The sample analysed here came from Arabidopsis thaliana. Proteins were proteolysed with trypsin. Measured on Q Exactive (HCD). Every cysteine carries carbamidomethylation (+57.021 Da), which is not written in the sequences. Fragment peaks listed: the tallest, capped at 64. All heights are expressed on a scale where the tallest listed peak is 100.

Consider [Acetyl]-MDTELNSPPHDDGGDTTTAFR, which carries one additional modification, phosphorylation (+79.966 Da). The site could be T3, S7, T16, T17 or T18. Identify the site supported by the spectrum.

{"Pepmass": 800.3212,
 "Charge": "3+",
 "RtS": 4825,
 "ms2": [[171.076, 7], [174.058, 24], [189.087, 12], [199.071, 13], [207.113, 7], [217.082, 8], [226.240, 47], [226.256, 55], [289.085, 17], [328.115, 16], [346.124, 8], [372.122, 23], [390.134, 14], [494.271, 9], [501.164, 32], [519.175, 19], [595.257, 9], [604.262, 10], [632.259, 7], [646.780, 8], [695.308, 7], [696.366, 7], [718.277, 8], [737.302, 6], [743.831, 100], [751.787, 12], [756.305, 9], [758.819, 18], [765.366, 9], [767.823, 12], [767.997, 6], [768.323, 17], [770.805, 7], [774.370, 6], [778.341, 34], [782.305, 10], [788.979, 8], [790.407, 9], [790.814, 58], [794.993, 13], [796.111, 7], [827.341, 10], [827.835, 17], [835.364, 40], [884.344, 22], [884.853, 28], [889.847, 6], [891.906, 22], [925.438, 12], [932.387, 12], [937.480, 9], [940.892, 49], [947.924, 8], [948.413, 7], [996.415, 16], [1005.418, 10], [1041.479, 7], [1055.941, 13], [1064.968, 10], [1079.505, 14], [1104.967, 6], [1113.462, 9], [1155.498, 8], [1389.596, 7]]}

The modification sits at S7, so the peptide is [Acetyl]-MDTELNS[Phospho]PPHDDGGDTTTAFR. Ion evidence (b4 at 519.175, y16^2 at 884.344 and y17^2 at 940.892) fits S7, not T3. What is seen for y14^2 at 743.831, y9 at 925.438 and y11 at 1155.498 fits S7 and does not fit T16. ion(s): y14^2 at 743.831, y9 at 925.438 and y11 at 1155.498 | fits: S7 | does not fit: T17.

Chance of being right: 0.99
Peak annotations:
174.058,b1
189.087,int(DT-28)
199.071,int(DT-18)
217.082,int(DT)
289.085,b2
328.115,int(DTE-18)
346.124,int(DTE)
372.122,b3-18
390.134,b3
494.271,y4
501.164,b4-18
519.175,b4
604.262,a5
632.259,b5
646.780,y12^2
695.308,y13^2
696.366,y6
743.831,y14^2
778.341,y15-98^2
827.341,y15^2
835.364,y16-98^2
884.344,y16^2
884.853,y16^2 M+1
891.906,y17-98^2
925.438,y9
932.387,y17-17^2
940.892,y17^2
996.415,y18-18^2
1005.418,y18^2
1055.941,y19^2
1113.462,y20^2
1155.498,y11
1389.596,y13